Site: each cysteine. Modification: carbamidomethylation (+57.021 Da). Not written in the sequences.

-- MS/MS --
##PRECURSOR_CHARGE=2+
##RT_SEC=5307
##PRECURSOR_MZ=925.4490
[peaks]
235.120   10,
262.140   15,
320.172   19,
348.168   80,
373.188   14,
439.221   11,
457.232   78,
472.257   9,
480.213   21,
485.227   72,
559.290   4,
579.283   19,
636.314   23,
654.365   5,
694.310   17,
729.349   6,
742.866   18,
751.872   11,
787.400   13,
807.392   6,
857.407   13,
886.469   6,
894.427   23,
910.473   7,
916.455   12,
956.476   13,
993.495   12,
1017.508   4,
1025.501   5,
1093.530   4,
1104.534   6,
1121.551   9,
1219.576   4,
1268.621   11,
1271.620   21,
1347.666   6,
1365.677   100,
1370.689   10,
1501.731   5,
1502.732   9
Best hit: LN[Ammonia-loss]HHPFQVSIDVMSDK
P(correct): 70%
Other candidates: something else (30%)
Peaks accounted for:
262.140,y2 +DK
480.213,y4 +MS
579.283,y5 +V
694.310,y6 +D
807.392,y7 +I
894.427,y8 +S
993.495,y9 +V
1121.551,y10 +Q
1268.621,y11 +F
1365.677,y12 +P
1502.732,y13 +H
751.872,y13++
348.168,b3 +LN[Ammonia-loss]H
485.227,b4 +H
729.349,b6 +PF
857.407,b7 +Q
956.476,b8 +V
1271.620,b11 +SID
636.314,b11++
1370.689,b12 +V
1501.731,b13 +M
1104.534,y10-NH3
1347.666,y12-H2O
1025.501,b9-H2O
320.172,a3
457.232,a4
916.455,prec-H2O++
235.120,int(HP)
373.188,int(PFQ)
472.257,int(PFQV)
559.290,int(PFQVS)

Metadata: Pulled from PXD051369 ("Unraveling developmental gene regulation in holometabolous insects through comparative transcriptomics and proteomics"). The sample was obtained from Bombyx mori. The sample: material: whole animal; time: pupa, day 3 post-pupation; stage: pupa. The peptides come from proteins digested with trypsin. Instrument = Orbitrap Exploris 480; fragmentation = HCD.